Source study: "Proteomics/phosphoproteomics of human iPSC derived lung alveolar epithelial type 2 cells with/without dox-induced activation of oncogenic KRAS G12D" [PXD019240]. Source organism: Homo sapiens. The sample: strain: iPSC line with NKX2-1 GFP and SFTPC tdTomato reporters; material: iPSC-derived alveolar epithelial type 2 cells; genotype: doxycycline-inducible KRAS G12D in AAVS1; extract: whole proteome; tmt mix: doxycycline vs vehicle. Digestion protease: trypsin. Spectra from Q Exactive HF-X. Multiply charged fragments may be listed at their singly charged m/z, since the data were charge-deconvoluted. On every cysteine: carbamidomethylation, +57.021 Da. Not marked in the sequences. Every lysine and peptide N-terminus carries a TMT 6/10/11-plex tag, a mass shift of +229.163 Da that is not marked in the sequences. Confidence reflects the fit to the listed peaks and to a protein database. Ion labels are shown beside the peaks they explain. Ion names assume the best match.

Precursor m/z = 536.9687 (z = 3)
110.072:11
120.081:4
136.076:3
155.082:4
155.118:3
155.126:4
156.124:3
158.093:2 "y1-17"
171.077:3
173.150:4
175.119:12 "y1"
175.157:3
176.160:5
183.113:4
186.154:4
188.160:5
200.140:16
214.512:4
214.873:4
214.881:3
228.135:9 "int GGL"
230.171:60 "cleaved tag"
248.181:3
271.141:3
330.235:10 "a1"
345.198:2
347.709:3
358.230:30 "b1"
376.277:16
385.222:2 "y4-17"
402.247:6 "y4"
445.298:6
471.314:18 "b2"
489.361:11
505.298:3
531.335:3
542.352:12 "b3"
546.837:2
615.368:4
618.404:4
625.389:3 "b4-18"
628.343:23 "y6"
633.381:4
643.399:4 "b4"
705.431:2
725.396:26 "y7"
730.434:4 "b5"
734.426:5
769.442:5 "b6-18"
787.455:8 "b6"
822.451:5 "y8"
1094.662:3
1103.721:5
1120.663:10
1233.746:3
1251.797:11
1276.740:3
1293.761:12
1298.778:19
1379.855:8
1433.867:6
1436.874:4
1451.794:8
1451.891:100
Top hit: QIATSGPPPEGGLR (0.99)
Chemical formula: C67[13C]4H118N19[15N]O22; Theoretical neutral mass: 1607.8834 Da; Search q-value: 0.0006; Protein match: Small VCP/p97-interacting protein (SVIP, Q8NHG7); Position in protein: 60-73; Taxon: Homo sapiens; Measured neutral mass: 1607.884 Da; Order taken from the database: P9-E10, G11-L13